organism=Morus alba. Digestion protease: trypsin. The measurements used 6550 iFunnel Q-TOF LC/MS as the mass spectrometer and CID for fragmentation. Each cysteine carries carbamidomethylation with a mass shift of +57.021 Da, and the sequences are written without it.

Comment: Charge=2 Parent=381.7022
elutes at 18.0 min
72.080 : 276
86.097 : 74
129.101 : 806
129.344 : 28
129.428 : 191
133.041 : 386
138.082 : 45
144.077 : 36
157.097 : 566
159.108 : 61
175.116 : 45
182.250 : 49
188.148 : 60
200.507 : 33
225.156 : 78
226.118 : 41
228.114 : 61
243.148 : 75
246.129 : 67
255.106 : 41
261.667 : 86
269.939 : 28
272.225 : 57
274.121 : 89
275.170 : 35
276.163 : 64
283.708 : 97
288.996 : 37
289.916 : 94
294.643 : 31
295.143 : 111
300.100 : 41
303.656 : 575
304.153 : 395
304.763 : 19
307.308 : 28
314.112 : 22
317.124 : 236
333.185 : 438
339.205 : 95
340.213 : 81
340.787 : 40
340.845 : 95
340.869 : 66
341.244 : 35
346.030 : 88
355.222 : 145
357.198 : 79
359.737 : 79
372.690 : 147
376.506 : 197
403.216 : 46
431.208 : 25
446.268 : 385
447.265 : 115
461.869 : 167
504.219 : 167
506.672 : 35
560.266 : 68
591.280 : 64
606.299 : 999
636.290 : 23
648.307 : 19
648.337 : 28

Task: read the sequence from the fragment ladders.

At charge 2+, a precursor m/z of 381.7022 gives a neutral mass of 761.390 Da.

We read the y series from the C-terminus, starting from water plus a proton (19.018):
y1 175.116: +156.098 = R
y2 276.163: +101.047 = T
y3 333.185: +57.022 = G
y4 446.268: +113.083 = L/I
y5 606.299: +160.031 = C(+57.02)
Difference between MH+ and the last y ion: 156.10 = a gap consistent with R, or G + V

The b-ion series, read from the N-terminus, with a start of 1.007 (one proton):
b ion 157.097: +156.090 = a gap consistent with R, or G + V
b ion 317.124: +160.027 = C(+57.02)

These steps get as far as [156.090]CLGTR, leaving the gaps open. L = Leu or Ile.

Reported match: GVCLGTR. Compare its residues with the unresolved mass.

156.090 Da is GV, whose residues add up to 156.090.
The peptide's calculated mass is 761.385 Da.

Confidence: almost certain, 98%
Fragment ions: 175.116 (y1 +R), 276.163 (y2 +T), 333.185 (y3 +G), 446.268 (y4 +L), 606.299 (y5 +C), 303.656 (y5^2), 157.097 (b2 +GV), 317.124 (b3 +C), 294.643 (y5-18^2), 295.143 (y5-17^2), 129.101 (a2), 372.690 (prec-18^2), 274.121 (internal CL), 72.080 (immonium V), 86.097 (immonium L/I), 133.041 (immonium C(cam))